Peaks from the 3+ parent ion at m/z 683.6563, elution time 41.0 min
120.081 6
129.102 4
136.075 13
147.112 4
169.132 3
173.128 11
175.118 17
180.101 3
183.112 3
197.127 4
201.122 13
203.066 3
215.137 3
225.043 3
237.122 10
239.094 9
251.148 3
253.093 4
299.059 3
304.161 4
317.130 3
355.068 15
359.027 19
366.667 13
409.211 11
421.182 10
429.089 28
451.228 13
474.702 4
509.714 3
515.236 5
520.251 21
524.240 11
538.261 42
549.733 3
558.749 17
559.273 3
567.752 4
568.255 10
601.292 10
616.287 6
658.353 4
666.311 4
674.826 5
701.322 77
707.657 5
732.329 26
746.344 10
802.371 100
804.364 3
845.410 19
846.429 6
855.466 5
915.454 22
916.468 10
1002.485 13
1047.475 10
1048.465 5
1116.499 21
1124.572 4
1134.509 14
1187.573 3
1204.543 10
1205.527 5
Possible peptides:
1) VPAHDPDISDSLTYSFER (prob. 0.99)
Modified residues: none; Elemental formula: C90H133N23O32; Explained intensity: 71%; Bond coverage: 12 of 17; Observed mass: 2047.947 Da; Stretches of unproven order: V1-P2, A3-D5, P6-D7, S9-D10
Ion assignments: F immonium 120.081 | Y immonium 136.075 | a2 169.132 | internal IS-CO 173.128 | y1 175.118 | internal IS-H2O 183.112 | b2 197.127 | internal IS 201.122 | internal SD 203.066 | internal LT 215.137 | internal HD 253.093 | y2 304.161 | b7++ 366.667 | internal PAHD 421.182 | y3 451.228 | b10-H2O++ 515.236 | b5 520.251 | b10++ 524.240 | y4 538.261 | b11-H2O++ 558.749 | b11++ 567.752 | b13++ 674.826 | y5 701.322 | b7 732.329 | y6 802.371 | b8 845.410 | y7 915.454 | y8 1002.485 | b10 1047.475 | b11-H2O 1116.499 | b11 1134.509 | y10 1204.543

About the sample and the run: organism=Homo sapiens. The protein sample was treated with trypsin for digestion. Fragmentation: HCD.